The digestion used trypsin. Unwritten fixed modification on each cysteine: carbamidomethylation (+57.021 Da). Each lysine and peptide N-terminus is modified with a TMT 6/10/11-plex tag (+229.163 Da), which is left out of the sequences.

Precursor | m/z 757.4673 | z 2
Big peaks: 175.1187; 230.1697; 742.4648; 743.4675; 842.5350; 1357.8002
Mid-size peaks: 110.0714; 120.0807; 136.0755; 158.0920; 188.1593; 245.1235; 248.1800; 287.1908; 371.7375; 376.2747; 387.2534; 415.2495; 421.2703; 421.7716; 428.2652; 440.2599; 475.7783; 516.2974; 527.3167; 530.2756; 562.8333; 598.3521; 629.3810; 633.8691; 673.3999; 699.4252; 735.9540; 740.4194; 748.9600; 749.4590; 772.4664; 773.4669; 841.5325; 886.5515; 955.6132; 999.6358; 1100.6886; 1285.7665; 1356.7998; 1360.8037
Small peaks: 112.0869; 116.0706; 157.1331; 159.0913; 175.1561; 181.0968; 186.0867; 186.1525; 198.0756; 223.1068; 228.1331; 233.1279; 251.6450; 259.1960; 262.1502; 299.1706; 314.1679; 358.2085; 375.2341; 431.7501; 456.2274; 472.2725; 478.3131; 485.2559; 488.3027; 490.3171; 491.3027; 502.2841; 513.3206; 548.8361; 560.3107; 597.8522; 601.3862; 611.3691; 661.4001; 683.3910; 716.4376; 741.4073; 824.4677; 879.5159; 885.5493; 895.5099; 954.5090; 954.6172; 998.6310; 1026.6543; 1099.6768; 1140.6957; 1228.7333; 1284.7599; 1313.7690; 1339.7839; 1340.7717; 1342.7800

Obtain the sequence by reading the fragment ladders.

Converting the precursor at m/z 757.4673 (2+) to neutral mass gives 1512.920 Da.

y ladder as read from the C-terminus, with water plus a proton (19.018) as the base:
y1 175.1187: +156.1009 = R
y2 262.1502: +87.0315 = S
y3 375.2341: +113.0839 = L/I
y5 560.3107: +185.0766 = a gap that fits A + N, or G + Q (order open)
y6 673.3999: +113.0892 = L/I
y7 772.4664: +99.0665 = V
y8 885.5493: +113.0829 = L/I
y9 998.6310: +113.0817 = L/I
y10 1099.6768: +101.0458 = T
Whole peptide (MH+) minus the last y ion: 414.25 = a gap that fits A + N, or G + Q, after taking off the terminal +229.16 (order open)

The b ions, taken from the N-terminus, build up from a proton (1.007):
b1 287.1908: +286.1835 = G with the terminal +229.16
b2 415.2495: +128.0587 = Q
b3 516.2974: +101.0479 = T
b4 629.3810: +113.0836 = L/I
b5 742.4648: +113.0838 = L/I
b6 841.5325: +99.0677 = V
b7 954.6172: +113.0847 = L/I

The steps fix GQTLLVL<185.0766>LSR, where a mass stands for residues that they leave open. Mass does not tell L from I, so L stands for either.

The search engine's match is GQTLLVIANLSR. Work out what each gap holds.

- AN: calculated 185.080, observed 185.0766
Total: 1512.919 Da calculated, 1512.920 Da from the precursor.

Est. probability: 99%
Labelled peaks:
112.0869: imm. R-NH3
158.0920: y1-NH3
175.1187: y1
230.1697: tag ion
245.1235: y2-NH3
259.1960: a1
262.1502: y2
287.1908: b1
299.1706: int(IAN)
358.2085: y3-NH3
375.2341: y3
387.2534: a2
415.2495: b2
488.3027: a3
491.3027: y9-NH3++
516.2974: b3
560.3107: y5
601.3862: a4
611.3691: b4-H2O
629.3810: b4
673.3999: y6
742.4648: b5
772.4664: y7
841.5325: b6
885.5493: y8
954.6172: b7
998.6310: y9
1099.6768: y10